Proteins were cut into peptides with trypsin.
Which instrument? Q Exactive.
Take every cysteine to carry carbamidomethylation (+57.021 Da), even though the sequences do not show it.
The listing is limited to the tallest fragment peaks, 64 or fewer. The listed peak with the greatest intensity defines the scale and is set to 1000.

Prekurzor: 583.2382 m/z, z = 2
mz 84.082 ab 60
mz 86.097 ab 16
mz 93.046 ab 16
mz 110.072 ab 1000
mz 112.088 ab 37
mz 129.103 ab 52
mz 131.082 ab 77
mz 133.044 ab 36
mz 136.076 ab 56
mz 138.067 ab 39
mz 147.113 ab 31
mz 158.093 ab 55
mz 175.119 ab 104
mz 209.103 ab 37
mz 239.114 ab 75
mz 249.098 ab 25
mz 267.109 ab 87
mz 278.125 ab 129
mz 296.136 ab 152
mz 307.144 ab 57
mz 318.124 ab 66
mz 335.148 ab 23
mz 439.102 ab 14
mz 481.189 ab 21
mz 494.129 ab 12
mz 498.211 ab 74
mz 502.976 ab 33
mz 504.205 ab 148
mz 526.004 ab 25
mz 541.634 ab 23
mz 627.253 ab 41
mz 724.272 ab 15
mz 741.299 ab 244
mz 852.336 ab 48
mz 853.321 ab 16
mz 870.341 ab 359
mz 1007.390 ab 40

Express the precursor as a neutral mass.
1164.462 Da, found by subtracting 1.00728 from the m/z and multiplying the difference by 2.

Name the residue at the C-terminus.
Arginine, symbol R.

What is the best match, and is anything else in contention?
* SAHENEYCR (prob. 99%)

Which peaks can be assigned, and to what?
mz,ion
110.072,imm H
870.341,y6
741.299,y5
296.136,b3
504.205,y7^2+
278.125,b3-H2O
175.119,y1
267.109,int. HE
131.082,a2
239.114,int. HE-CO
498.211,y3
318.124,y2-NH3
136.076,imm Y
158.093,y1-NH3
852.336,y6-H2O
627.253,y4
1007.390,y7
209.103,int. AH
112.088,imm R-NH3
133.044,imm C(cam)
249.098,int. HE-H2O
335.148,y2
481.189,y3-NH3
853.321,y6-NH3
724.272,y5-NH3

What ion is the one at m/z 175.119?
Ion: y1. m/z: 175.119. Corresponds to the last residue (R), charge 1+.

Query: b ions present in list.
b3.

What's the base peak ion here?
It is imm H at m/z 110.072: the immonium ion of histidine.

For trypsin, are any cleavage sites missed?
None present.